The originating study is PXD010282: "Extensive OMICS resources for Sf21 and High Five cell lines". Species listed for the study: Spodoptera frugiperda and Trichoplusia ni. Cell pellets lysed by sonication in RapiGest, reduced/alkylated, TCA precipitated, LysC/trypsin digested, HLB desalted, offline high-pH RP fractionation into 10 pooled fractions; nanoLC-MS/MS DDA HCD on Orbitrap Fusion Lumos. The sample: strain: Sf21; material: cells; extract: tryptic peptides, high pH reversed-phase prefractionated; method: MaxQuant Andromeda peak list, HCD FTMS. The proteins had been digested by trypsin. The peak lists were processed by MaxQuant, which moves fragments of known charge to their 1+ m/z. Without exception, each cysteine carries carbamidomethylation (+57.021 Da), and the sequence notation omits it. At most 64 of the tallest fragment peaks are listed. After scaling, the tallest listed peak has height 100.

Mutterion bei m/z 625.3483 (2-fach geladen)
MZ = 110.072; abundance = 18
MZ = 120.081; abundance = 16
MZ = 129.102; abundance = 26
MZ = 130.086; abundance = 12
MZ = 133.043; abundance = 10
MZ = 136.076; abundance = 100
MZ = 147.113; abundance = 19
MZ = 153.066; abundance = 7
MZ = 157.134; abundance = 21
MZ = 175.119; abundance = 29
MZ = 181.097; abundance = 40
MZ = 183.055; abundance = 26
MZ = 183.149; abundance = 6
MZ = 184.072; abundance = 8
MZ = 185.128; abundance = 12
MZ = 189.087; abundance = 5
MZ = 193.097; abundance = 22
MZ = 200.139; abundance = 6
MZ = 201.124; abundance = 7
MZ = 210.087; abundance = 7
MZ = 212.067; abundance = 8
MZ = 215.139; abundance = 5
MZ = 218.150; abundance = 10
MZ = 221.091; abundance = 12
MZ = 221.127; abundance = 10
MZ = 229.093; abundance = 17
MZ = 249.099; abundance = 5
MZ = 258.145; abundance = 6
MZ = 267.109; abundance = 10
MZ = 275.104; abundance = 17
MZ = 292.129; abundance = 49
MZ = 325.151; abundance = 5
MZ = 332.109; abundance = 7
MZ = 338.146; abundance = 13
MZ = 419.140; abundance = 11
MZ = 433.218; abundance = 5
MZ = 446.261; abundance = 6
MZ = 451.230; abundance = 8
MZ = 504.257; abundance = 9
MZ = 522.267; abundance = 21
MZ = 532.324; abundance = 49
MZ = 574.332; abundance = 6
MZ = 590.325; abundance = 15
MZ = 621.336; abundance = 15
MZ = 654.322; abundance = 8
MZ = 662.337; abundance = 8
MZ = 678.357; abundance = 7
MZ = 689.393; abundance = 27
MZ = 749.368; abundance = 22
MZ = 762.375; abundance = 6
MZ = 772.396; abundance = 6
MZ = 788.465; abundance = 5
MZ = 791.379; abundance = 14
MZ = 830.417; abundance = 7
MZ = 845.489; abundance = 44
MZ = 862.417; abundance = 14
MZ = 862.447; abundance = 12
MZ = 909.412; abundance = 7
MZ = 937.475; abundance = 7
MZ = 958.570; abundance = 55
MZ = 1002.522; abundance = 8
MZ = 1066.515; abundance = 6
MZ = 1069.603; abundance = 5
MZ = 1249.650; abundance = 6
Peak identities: imm Y (136.076), y1 (175.119), b2-NH3 (275.104), b2 (292.129), y6 (590.325), y7 (689.393), y8 (788.465), y9 (845.489), y10 (958.570), y11-NH3 (1069.603)
Ranking:
1. YQLGVVTSAGVR (confident, 99%)
Modifications: none
Formula: C55H92N16O17
Precursor error: -0.5 ppm
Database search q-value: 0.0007
Stretches of unproven order: Y1-Q2, T7-V11